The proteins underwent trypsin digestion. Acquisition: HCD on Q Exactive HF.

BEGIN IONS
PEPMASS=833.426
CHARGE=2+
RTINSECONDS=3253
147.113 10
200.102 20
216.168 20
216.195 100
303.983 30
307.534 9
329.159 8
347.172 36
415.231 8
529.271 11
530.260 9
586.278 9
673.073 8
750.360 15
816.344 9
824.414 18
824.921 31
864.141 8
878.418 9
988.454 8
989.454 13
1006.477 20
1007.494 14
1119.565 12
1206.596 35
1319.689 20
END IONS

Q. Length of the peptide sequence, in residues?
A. The peptide is 15 residues long.

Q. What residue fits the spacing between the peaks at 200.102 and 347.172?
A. A gap of 147.070 fits phenylalanine (F), residue mass 147.068.

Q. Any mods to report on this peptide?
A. No.

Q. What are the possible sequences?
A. QAFISLQQESASTQK
Est. probability: 0.99

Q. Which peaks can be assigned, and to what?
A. y1 147.113 | y7 750.360 | y8 878.418 | y9 1006.477 | y10 1119.565 | y11 1206.596 | y12 1319.689 | b2 200.102 | b3 347.172 | y9-H2O 988.454 | y9-NH3 989.454 | b3-H2O 329.159 | b5-H2O 529.271 | b5-NH3 530.260 | parent-H2O++ 824.414 | parent-NH3++ 824.921

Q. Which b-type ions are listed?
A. b2 and b3.